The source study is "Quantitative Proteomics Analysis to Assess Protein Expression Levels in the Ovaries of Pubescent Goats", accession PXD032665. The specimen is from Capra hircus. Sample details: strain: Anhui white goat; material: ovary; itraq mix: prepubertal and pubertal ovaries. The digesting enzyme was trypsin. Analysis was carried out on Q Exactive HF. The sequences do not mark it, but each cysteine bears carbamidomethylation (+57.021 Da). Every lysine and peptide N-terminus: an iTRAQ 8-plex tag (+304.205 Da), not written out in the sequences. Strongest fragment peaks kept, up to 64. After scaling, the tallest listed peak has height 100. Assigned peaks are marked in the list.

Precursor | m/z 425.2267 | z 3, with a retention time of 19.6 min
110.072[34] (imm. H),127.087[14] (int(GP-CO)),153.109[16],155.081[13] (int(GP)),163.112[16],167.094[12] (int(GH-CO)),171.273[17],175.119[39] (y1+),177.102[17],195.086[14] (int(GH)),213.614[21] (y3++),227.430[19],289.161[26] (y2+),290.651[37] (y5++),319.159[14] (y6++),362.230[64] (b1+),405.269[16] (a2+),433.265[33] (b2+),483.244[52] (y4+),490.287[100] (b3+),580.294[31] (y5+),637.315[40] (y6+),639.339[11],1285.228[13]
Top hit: GAGFGPGHNR (prob. 99%)
PTMs: only the fixed ones; Elemental formula: C48[13C]7H84N19[15N]O15; Mass error: -3.7 ppm; From protein: OCIA domain containing 2 (OCIAD2, A0A8C2NUU5); Protein's organism: Capra hircus; Precursor neutral mass: 1272.658 Da